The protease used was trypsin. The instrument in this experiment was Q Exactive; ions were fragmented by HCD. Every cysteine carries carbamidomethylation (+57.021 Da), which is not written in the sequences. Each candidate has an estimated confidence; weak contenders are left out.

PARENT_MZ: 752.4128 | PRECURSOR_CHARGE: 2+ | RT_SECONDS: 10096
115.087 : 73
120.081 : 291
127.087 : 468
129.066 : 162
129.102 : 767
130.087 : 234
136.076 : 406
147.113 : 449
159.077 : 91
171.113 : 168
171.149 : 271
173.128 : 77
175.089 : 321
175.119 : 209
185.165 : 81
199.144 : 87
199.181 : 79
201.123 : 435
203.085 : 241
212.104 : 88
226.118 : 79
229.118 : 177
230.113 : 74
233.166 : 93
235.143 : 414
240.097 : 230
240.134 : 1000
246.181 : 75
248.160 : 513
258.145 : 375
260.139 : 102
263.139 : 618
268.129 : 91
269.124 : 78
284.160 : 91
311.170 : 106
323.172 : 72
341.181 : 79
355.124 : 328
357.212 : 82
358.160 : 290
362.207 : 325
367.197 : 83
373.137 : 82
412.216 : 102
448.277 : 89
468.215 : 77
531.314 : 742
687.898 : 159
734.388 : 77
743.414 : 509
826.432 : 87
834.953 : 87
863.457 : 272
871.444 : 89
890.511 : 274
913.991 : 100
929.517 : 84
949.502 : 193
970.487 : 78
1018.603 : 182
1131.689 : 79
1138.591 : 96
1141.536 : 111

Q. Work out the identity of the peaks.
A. y1-H2O 129.102 | y1-NH3 130.087 | y1 147.113 | a2 230.113 | b2-H2O 240.097 | y2 248.160 | b3-H2O 355.124 | internal-DIK 357.212 | b3 373.137 | y4 448.277 | b4-H2O 468.215 | y12 2+ 687.898 | precursor-H2O 2+ 743.414 | y8 890.511 | y9 1018.603 | y10 1131.689

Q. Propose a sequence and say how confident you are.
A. EQDIKTEVLSITK - 90%

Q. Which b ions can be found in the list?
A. b3.

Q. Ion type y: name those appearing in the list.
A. y1, y2, y4, y8, y9, y10 and y12.

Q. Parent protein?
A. Enoyl reductase (ER) domain-containing protein (TRIADDRAFT_52177, B3RLZ4, Trichoplax adhaerens), residues 222 to 234.